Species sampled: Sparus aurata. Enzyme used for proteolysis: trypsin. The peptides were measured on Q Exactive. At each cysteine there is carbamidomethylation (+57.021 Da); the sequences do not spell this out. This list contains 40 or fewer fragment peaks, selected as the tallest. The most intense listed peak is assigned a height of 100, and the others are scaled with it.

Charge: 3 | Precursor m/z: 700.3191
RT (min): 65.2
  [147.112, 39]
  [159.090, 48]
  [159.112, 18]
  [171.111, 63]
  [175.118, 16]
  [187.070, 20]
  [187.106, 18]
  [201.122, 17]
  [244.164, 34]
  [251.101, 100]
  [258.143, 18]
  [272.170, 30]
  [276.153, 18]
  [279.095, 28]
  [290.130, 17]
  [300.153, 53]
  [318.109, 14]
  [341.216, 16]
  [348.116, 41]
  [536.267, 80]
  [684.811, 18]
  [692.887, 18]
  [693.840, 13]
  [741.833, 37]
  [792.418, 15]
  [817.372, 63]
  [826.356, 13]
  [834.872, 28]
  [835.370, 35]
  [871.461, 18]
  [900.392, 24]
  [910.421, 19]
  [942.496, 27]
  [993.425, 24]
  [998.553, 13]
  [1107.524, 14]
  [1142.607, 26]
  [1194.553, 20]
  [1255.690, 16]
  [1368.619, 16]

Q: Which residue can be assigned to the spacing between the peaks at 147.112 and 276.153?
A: The gap amounts to 129.041; the matching residue is glutamate (E) at residue mass 129.043.

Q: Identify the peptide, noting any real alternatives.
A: LGEMWNSSSAEDKQPYEK
Assignment confidence: 0.99
Other contenders: none

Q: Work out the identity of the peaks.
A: 147.112 = y1, 159.090 = immonium W, 171.111 = b2, 187.070 = internal GE, 258.143 = y2-H2O, 276.153 = y2, 300.153 = b3, 318.109 = internal GEM, 536.267 = y4, 684.811 = y12++, 741.833 = y13++, 792.418 = y6, 826.356 = y14-NH3++, 834.872 = y14++, 835.370 = y14++ isotope, 900.392 = y15++, 993.425 = y17++, 1107.524 = y9, 1194.553 = y10, 1368.619 = y12

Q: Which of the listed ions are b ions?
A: b2 and b3.

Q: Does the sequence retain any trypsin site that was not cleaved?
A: 1 left uncut: after K13.

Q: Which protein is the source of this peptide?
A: High mobility group box 1b (hmgb1b, A0A671Y0Q5), residues 128 to 145.

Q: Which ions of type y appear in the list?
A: y1, y2, y4, y6, y9, y10, y12, y13, y14, y15 and y17.